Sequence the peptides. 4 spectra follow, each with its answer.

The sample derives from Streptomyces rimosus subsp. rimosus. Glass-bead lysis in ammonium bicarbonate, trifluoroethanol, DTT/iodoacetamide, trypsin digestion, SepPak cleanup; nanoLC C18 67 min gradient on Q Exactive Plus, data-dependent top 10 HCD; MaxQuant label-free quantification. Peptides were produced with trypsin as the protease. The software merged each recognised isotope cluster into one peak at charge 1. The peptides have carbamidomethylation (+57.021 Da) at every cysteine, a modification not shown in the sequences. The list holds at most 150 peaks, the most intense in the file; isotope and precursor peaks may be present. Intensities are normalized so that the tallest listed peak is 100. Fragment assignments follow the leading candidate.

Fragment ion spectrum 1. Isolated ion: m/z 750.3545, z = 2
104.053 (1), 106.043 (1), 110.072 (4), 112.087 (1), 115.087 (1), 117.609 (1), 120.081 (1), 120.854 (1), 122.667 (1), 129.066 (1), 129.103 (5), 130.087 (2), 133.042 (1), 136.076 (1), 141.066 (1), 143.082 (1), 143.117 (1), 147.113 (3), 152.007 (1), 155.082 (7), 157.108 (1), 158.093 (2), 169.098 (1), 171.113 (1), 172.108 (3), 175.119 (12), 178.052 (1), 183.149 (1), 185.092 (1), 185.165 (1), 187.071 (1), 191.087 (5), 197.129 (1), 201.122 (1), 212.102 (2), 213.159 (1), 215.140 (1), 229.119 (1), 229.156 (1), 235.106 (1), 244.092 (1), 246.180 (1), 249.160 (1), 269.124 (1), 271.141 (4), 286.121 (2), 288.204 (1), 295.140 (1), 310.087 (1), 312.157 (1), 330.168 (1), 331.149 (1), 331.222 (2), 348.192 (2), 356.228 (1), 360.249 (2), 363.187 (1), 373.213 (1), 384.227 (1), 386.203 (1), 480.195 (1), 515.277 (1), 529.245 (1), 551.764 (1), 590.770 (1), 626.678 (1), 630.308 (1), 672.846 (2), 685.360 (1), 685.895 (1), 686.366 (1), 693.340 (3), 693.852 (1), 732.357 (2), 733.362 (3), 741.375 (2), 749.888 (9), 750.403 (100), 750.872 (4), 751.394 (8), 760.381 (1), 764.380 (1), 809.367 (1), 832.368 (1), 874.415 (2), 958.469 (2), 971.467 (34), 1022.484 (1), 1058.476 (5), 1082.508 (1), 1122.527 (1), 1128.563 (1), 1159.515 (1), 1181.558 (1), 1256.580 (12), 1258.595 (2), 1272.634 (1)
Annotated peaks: 971.467: y13, 175.119: y1, 1256.580: y16, 286.121: internal PGM, 874.415: y12, 212.102: internal PGG, 158.093: y1-17, 104.053: imm. M, 551.764: y14^2, 529.245: b6, 112.087: imm. R-17, 157.108: y1-18, 269.124: internal PGGG
First choice: SGVPGMPGGGTGGGAGAGR
Confidence: 90%

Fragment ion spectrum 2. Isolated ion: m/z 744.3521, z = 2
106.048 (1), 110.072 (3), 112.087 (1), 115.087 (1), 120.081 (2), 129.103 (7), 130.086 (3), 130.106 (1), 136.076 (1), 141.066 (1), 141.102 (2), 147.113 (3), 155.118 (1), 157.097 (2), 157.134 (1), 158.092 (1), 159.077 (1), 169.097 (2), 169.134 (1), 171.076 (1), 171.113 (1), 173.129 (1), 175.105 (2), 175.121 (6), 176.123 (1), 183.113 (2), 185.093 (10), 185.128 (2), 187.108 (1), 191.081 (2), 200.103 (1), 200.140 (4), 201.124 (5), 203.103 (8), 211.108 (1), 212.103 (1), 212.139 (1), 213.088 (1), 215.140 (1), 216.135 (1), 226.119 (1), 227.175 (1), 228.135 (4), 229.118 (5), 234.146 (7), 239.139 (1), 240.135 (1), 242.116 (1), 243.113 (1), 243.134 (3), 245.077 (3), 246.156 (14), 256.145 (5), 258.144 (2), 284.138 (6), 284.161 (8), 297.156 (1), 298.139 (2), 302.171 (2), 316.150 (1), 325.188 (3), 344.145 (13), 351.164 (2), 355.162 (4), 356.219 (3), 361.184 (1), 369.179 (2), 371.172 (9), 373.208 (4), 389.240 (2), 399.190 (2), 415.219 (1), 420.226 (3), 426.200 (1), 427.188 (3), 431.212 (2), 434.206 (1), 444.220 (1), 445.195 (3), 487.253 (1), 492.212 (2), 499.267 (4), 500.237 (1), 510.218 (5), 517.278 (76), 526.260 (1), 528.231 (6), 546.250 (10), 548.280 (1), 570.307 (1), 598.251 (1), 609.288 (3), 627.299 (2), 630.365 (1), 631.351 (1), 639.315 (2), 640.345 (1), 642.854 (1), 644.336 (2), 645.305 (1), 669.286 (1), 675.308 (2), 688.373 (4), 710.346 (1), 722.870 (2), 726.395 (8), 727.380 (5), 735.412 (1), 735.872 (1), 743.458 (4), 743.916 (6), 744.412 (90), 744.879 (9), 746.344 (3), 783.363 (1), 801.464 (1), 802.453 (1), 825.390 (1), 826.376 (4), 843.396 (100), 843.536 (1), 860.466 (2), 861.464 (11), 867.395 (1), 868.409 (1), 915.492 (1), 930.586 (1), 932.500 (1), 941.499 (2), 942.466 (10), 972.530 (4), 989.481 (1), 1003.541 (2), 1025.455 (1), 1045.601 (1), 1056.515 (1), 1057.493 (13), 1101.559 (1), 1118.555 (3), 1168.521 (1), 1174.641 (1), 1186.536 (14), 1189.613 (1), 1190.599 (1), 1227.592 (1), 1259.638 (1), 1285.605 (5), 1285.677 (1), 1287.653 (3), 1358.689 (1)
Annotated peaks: 843.396: y8, 246.156: y2, 1186.536: y11, 1057.493: y10, 344.145: internal VED, 942.466: y9, 185.093: b2-18, 284.161: b3-18, 203.103: b2, 528.231: b5-18, 175.121: y1, 201.124: internal TV, 1285.605: y12, 229.118: internal VE, 826.376: y8-17, 746.344: y7, 445.195: internal TVED, 245.077: internal ED, 175.105: a2, 298.139: internal PAE, 675.308: y6, 183.113: internal TV-18, 169.097: internal PA, 431.212: b4, 141.102: internal PA-28, 627.299: b6-18, 302.171: b3, 369.179: internal PAEA, 173.129: internal TV-28, 211.108: internal VE-18, 361.184: y3, 645.305: b6, 158.092: y1-17, 112.087: imm. R-17, 598.251: internal PAEAND, 1168.521: y11-18, 176.123: y1 M+1, 825.390: y8-18
First choice: TTVEDVPAEANDAR
Confidence: 99%

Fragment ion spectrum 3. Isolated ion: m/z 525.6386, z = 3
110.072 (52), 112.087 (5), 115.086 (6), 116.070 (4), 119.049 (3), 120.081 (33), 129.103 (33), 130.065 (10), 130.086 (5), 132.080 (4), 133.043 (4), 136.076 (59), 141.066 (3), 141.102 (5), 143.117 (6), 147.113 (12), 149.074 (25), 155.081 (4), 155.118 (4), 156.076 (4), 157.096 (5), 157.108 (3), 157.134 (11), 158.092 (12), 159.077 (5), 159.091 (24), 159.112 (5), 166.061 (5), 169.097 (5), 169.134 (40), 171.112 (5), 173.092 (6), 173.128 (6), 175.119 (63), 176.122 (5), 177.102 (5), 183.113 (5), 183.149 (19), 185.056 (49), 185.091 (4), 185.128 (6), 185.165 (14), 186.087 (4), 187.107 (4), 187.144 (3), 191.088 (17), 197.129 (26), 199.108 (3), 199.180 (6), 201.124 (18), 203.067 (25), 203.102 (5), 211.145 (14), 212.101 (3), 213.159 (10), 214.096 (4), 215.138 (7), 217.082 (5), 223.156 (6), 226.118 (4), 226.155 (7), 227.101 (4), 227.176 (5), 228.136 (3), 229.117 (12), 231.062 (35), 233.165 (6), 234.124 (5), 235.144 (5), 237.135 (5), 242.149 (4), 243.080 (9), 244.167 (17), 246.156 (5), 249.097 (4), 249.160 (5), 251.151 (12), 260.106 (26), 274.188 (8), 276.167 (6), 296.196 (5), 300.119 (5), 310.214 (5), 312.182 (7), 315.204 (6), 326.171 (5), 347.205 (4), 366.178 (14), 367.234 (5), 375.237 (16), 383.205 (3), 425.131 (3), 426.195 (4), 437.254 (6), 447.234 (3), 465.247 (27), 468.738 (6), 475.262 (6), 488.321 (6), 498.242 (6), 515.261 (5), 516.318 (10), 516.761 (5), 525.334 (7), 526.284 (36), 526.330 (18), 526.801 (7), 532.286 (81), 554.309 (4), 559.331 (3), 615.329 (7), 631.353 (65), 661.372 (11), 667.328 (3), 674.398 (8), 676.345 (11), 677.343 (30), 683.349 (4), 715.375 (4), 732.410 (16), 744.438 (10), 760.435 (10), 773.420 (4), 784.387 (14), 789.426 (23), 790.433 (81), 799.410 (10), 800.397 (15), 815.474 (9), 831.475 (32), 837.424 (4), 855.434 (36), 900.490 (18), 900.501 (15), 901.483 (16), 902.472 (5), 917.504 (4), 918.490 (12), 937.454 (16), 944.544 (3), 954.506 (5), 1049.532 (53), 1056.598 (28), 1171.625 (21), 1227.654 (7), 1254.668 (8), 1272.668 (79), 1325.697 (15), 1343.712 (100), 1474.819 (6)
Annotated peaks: 532.286: y5, 631.353: y6, 175.119: y1, 110.072: imm. H, 831.475: b8, 465.247: b4, 201.124: a2, 366.178: b3, 158.092: y1-17, 229.117: b2, 661.372: b6, 744.438: y7, 760.435: b7, 815.474: y8, 437.254: a4, 475.262: y4, 246.156: y2, 515.261: y5-17, 296.196: internal VPV, 176.122: y1 M+1, 112.087: imm. R-17, 367.234: internal PVVA, 347.205: y3, 447.234: b4-18, 157.108: y1-18
First choice: LDHVPVVAIVGQTAR
Confidence: 99%

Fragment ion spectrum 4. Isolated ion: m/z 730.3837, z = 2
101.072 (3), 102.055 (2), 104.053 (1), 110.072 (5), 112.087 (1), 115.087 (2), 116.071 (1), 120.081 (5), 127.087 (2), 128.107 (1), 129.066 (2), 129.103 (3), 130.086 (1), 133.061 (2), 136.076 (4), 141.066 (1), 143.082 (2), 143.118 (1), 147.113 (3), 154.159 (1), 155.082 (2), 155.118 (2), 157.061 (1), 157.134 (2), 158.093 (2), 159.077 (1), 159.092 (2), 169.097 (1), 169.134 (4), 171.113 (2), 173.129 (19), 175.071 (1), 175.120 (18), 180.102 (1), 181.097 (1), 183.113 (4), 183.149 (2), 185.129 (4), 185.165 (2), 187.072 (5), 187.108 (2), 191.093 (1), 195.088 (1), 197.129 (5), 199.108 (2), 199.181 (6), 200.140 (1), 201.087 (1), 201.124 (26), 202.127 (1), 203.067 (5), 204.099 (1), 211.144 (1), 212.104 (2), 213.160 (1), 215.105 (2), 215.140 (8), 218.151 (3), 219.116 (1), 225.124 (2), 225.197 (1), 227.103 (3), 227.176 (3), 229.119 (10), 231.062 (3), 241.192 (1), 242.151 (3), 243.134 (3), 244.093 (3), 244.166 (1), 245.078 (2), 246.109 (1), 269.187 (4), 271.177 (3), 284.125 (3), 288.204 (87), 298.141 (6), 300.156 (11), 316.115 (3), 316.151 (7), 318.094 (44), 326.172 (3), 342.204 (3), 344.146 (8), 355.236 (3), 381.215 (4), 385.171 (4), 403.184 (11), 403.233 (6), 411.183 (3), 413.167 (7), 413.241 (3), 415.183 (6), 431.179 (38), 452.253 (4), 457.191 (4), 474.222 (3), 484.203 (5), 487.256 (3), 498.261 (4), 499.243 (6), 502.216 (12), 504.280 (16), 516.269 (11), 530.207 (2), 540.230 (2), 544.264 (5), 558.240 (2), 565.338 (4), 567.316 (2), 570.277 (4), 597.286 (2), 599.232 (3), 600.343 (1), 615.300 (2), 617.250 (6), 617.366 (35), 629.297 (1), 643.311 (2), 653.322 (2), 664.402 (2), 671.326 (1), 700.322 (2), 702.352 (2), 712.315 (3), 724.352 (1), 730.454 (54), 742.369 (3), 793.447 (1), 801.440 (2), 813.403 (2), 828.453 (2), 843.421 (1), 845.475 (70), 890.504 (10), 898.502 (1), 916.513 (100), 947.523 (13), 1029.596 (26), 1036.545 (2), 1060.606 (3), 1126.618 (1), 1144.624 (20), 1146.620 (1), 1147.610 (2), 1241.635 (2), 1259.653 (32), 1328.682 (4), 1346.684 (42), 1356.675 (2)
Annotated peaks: 916.513: y8, 288.204: y2, 845.475: y7, 318.094: internal SDD, 1346.684: y12, 431.179: b4, 617.366: y5, 1259.653: y11, 201.124: b2, 1029.596: y9, 1144.624: y10, 173.129: a2, 175.120: y1, 504.280: y4, 300.156: internal DLA, 516.269: a5, 403.184: a4, 229.119: internal DL, 344.146: internal DDL, 215.140: internal IT, 413.167: b4-18, 316.151: b3, 298.141: b3-18, 199.181: internal II-28, 415.183: internal DDLA, 403.233: y3, 203.067: internal SD, 197.129: internal IT-18, 544.264: b5, 187.072: internal AD, 185.129: internal LA, 183.113: b2-18, 1328.682: y12-18, 271.177: y2-17, 227.176: internal II, 231.062: internal DD, 487.256: y4-17, 342.204: internal DII, 413.241: internal LADI, 712.315: b7-18, 157.134: internal LA-28, 828.453: y7-17, 597.286: b6-18, 1241.635: y11-18, 615.300: b6, 158.093: y1-17, 600.343: y5-17, 159.077: internal AD-28, 202.127: b2 M+1, 898.502: y8-18, 1126.618: y10-18, 112.087: imm. R-17, 175.071: internal SD-28
First choice: ISDDLADIITDLR
Confidence: 99%